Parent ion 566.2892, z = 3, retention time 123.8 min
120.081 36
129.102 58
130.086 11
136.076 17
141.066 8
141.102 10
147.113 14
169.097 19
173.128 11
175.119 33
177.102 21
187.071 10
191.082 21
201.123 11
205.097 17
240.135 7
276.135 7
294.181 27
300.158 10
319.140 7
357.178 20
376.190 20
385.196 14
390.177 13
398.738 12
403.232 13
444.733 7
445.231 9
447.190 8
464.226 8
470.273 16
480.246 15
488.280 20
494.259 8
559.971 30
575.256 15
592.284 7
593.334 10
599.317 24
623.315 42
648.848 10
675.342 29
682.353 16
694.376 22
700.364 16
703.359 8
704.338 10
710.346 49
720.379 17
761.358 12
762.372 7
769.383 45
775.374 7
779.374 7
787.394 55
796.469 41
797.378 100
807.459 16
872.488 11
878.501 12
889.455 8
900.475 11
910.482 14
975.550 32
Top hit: RAELETSISSGYLDR
Estimated probability: 0.99
Precursor mass error: +1.8 ppm; Matched intensity: 40%; Bonds covered: 9 of 14; Neutral mass: 1695.846 Da; Order not fixed by the main ion series: R1-L4, G11-Y12, L13-D14
What each peak is:
* 175.12 = y(1)
* 403.23 = y(3)
* 623.32 = y(5)
* 710.35 = y(6)
* 797.38 = y(7)
* 470.27 = b(4)
* 599.32 = b(5)
* 300.16 = b(5)^2
* 700.36 = b(6)
* 787.39 = b(7)
* 900.48 = b(8)
* 494.26 = b(9)^2
* 779.37 = y(7)-H2O
* 762.37 = y(14)-NH3^2
* 682.35 = b(6)-H2O
* 769.38 = b(7)-H2O
* 385.20 = b(7)-H2O^2
* 872.49 = a(8)
* 136.08 = immonium Y

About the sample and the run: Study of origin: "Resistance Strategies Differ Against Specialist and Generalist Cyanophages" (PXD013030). Sample conditions: organism: Synechococcus; treatment: cyanophage infection. Cleaved with trypsin. Data were collected with HCD fragmentation on Q Exactive.